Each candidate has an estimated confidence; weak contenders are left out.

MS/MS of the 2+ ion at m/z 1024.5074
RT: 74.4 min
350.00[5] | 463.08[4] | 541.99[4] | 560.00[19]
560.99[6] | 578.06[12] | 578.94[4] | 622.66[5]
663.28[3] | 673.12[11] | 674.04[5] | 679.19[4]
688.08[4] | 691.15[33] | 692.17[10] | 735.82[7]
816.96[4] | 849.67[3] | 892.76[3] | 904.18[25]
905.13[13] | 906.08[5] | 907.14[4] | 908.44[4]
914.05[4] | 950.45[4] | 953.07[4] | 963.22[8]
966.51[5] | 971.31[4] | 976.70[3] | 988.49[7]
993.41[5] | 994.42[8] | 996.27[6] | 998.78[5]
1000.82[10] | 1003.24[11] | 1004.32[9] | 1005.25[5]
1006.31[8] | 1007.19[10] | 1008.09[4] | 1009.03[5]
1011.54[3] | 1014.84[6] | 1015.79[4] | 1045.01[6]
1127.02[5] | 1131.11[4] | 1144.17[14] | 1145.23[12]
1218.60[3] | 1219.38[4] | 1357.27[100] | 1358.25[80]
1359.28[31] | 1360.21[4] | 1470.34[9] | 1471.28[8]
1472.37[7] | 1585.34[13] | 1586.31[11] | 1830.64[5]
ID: SFDIDLPEQVSEDELIAK, 99%
Mods: none
Formula: C90H142N20O34
Error: +0.3 ppm
Share of listed intensity explained: 66%
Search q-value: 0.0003
Measured neutral mass: 2047.000 Da
Order not fixed by the main ion series: S1-D3, P7-E8, D13-I16, A17-K18
Explained peaks: 350.00 (b3), 463.08 (b4), 560.00 (b5-H2O), 560.99 (b5-H2O+i), 578.06 (b5), 578.94 (b5+i), 673.12 (b6-H2O), 674.04 (b6-H2O+i), 679.19 (y12(2+)), 688.08 (y6), 691.15 (b6), 692.17 (b6+i), 735.82 (y13(2+)), 816.96 (y7), 849.67 (y15(2+)), 904.18 (y8), 905.13 (y8+i), 1003.24 (y9), 1045.01 (b9), 1131.11 (y10), 1144.17 (b10), 1145.23 (b10+i), 1357.27 (y12), 1358.25 (y12+i), 1470.34 (y13), 1471.28 (y13+i), 1585.34 (y14), 1830.64 (b16)

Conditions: Proteolysis: trypsin. Fragmentation was done with CID. Fragment m/z values are accurate only to about 0.5.